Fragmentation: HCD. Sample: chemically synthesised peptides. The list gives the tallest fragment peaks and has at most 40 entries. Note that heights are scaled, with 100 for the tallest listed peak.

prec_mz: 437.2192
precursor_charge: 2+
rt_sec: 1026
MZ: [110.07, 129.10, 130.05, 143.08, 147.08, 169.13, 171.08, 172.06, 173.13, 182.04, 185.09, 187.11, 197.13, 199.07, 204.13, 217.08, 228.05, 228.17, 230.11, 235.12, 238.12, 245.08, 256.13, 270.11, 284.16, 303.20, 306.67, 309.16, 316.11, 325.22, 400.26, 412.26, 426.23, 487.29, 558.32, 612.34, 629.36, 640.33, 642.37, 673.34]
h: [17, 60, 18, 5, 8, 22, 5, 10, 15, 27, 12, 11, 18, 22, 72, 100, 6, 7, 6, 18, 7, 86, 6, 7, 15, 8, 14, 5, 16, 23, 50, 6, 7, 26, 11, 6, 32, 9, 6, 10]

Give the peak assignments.
204.13  y2 +KG
303.20  y3 +V
400.26  y4 +P
487.29  y5 +S
558.32  y6 +A
629.36  y7 +A
245.08  b2 +DE
316.11  b3 +A
187.11  y2-NH3
612.34  y7-NH3
306.67  y7-NH3^2+
217.08  a2
143.08  internal-AA
169.13  internal-PV-CO
185.09  internal-SP
197.13  internal-PV
228.17  internal-VK
230.11  internal-AAS
238.12  internal-ASP-H2O
256.13  internal-ASP
284.16  internal-SPV
325.22  internal-PVK
412.26  internal-SPVK

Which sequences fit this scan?
#1 DEAASPVKG (99%)

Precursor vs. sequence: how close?
Calculated m/z: 437.2193; error: -0.1 ppm.

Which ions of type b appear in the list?
b2 and b3.

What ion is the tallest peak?
The peak at m/z 217.08 is a2: the first 2 residues (DE), charge 1+, minus CO.

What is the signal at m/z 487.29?
You are looking at y5 at m/z 487.29, which corresponds to the last 5 residues (SPVKG), charge 1+.